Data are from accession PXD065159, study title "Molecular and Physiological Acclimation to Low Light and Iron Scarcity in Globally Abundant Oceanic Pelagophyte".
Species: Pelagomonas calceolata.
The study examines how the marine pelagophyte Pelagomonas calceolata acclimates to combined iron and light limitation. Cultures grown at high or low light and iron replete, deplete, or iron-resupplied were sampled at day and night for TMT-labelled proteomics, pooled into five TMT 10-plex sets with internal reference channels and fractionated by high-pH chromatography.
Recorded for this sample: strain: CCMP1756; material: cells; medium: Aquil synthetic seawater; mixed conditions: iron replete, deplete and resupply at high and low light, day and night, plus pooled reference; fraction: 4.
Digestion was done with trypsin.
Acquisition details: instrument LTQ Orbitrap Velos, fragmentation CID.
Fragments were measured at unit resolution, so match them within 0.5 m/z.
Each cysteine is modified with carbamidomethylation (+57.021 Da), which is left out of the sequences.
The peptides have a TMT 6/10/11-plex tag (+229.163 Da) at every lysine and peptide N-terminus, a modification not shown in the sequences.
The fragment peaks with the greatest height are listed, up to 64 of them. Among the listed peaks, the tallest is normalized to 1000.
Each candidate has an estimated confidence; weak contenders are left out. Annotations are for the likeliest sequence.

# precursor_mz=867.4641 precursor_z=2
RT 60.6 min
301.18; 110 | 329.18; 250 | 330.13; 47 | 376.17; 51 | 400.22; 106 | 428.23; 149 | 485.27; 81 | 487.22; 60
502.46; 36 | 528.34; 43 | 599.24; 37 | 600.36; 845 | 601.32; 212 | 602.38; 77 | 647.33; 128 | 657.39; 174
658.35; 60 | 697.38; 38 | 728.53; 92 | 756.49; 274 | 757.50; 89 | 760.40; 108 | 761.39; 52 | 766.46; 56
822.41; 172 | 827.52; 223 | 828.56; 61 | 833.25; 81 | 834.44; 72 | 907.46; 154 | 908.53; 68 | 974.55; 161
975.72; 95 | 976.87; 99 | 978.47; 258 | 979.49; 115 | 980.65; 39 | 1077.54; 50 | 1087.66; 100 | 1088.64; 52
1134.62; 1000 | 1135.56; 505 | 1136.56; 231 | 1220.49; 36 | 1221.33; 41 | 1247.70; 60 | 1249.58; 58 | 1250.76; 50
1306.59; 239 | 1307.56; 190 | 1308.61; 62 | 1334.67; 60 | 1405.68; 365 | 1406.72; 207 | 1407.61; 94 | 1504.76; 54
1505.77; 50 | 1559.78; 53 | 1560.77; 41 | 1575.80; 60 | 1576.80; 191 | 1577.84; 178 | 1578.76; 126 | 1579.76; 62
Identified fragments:
400.22 → y4
487.22 → y5 +S
647.33 → y6 +C
760.40 → y7 +L
907.46 → y8 +F
978.47 → y9 +A
1077.54 → y10 +V
1134.62 → y11 +G
1249.58 → y12 +D
1306.59 → y13 +G
1405.68 → y14 +V
329.18 → b1 +V
428.23 → b2 +V
485.27 → b3 +G
600.36 → b4 +D
657.39 → b5 +G
756.49 → b6 +V
827.52 → b7 +A
974.55 → b8 +F
1087.66 → b9 +L
1247.70 → b10 +C
1334.67 → b11 +S
1559.78 → b14 +PAG
301.18 → a1
728.53 → a6
601.32 → b4 13C
658.35 → b5 13C
757.50 → b6 13C
761.39 → y7 13C
828.56 → b7 13C
908.53 → y8 13C
975.72 → b8 13C
979.49 → y9 13C
1088.64 → b9 13C
1135.56 → y11 13C
1250.76 → y12 13C
1307.56 → y13 13C
1406.72 → y14 13C
1560.77 → b14 13C
ID: VVGDGVAFLCSPAGR, very strong, 99%
Elemental formula: C73[13C]4H125N20[15N]O22S
Monoisotopic mass: 1732.9133 Da
Error: +0.2 ppm
Intensity explained: 77%
Bonds covered: 12 of 14
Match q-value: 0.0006
Neutral mass: 1732.914 Da